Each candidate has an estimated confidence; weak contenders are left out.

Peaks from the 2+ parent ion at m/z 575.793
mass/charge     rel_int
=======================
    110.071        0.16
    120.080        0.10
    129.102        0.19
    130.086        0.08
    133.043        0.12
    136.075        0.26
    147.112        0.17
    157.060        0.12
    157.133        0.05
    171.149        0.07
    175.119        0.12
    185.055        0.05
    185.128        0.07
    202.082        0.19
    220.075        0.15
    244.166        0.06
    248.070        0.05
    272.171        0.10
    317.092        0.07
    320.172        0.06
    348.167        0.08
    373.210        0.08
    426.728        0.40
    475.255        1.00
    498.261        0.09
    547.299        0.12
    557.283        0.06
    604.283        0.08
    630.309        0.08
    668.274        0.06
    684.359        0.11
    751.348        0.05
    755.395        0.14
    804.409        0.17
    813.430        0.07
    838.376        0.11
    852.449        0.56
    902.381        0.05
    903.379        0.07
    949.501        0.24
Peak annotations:
y1 +R	175.119
y3 +HW	498.261
y5 +SV	684.359
y6 +A	755.395
y7 +P	852.449
y7++	426.728
y8 +P	949.501
y8++	475.255
b2 +SN	202.082
b2-NH3	185.055
imm. H	110.071
Candidate: SNPPASVHWR
Conf.: 99%
Lower-ranked matches: none found
Modified residues: none
Explained intensity: 53%
From protein: Neural cell adhesion molecule 2 (NCAM2, A0A6J2CDN1)
Residues: 426-435
Species: Zalophus californianus
Observed mass: 1149.571 Da
Order taken from the database: S1-N2, S6-V7, H8-W9

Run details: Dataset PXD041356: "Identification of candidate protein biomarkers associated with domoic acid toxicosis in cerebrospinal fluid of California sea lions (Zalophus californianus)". The sample comes from Zalophus californianus. Recorded for this sample: material: cerebrospinal fluid; setting: stranded animals in rehabilitation, collected post-mortem. The peptides result from digestion with trypsin. Instrument used: Orbitrap Fusion Lumos.